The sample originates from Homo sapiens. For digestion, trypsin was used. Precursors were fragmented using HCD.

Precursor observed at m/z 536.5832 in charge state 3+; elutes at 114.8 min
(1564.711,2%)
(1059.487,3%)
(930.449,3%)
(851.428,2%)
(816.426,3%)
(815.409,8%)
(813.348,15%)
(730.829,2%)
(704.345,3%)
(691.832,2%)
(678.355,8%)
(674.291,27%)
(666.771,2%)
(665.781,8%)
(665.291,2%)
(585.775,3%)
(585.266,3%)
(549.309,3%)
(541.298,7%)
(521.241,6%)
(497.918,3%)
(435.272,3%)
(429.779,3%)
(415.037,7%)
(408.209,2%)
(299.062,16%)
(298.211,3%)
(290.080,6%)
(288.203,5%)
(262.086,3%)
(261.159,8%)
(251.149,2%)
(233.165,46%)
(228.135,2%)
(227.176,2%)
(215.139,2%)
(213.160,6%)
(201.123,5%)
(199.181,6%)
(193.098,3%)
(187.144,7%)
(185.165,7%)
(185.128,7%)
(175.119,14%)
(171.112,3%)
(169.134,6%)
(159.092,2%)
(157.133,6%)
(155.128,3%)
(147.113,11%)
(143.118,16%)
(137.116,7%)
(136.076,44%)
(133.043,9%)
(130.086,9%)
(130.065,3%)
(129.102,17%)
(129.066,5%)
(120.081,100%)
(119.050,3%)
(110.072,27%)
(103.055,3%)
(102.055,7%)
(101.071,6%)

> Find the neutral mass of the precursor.
1606.728 Da, obtained as 3 × (m/z − 1.00728).

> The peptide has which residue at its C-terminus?
Arginine (R).

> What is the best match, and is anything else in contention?
FIC[Carbamidomethyl]EQDHQ[Deamidated]NFLR (prob. 0.90) / FIC[Carbamidomethyl]EQDHQN[Deamidated]FLR (prob. 0.05)

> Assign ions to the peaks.
imm. Q at 101.071; imm. E at 102.055; imm. H at 110.072; imm. F at 120.081; imm. C(cam) at 133.043; y1 at 175.119; a2 at 233.165; b2 at 261.159; internal-C[Carbamidomethyl]E-CO at 262.086; y2 at 288.203; internal-C[Carbamidomethyl]E at 290.080; y6^2 at 408.209; y3 at 435.272; y8-NH3^2 at 521.241; y4 at 549.309; y9-H2O^2 at 585.266; y10-H2O^2 at 665.291; y10-NH3^2 at 665.781; y10^2 at 674.291; y5 at 678.355; y11^2 at 730.829; y6 at 815.409; y7 at 930.449

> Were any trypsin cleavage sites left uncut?
No, none.